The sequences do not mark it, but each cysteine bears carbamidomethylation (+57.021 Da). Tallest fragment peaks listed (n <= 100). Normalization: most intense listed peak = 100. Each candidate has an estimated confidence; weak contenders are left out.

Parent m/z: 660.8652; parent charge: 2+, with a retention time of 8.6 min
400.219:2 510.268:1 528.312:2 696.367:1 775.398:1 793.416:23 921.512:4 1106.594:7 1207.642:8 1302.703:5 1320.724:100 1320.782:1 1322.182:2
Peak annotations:
y4 510.268
y6 696.367
y7 793.416
y8 921.512
y10 1106.594
y11 1207.642
b4 400.219
b5 528.312
precursor 1320.724
Top candidate: ITGQKPSVTYAR
How sure: 0.99
Modified residues: none; Monoisotopic mass: 1319.7197 Da; Mass error: -3.0 ppm; Intensity explained: 94%; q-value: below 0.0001; Protein match: Large ribosomal subunit protein uL5 (rplE, B2UQM3); Neutral mass: 1319.716 Da

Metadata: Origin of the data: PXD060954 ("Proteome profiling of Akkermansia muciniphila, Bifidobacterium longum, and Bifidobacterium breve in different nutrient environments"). The sample was sourced from Akkermansia muciniphila ATCC BAA-835. Protease used: trypsin. Spectra were acquired on timsTOF Pro.